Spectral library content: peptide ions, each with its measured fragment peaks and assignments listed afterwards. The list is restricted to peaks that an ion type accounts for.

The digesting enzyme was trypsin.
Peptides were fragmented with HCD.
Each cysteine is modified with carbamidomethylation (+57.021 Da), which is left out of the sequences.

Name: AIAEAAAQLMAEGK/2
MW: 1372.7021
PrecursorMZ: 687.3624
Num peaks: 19
147.112 517 y1
157.133 651 a2
185.129 999 b2
187.107 484 y2-NH3
204.133 160 y2
214.119 134 internal-AAA
256.166 113 b3
272.124 496 internal-AEA
313.186 140 internal-AQL
315.167 215 y3-H2O
343.161 605 internal-AEAA
404.213 137 y4
535.259 277 y5
847.442 515 y8
918.475 187 y9
989.504 209 y10
990.514 247 y10 13C
1118.557 208 y11
1189.580 206 y12
Chance of being right: 90%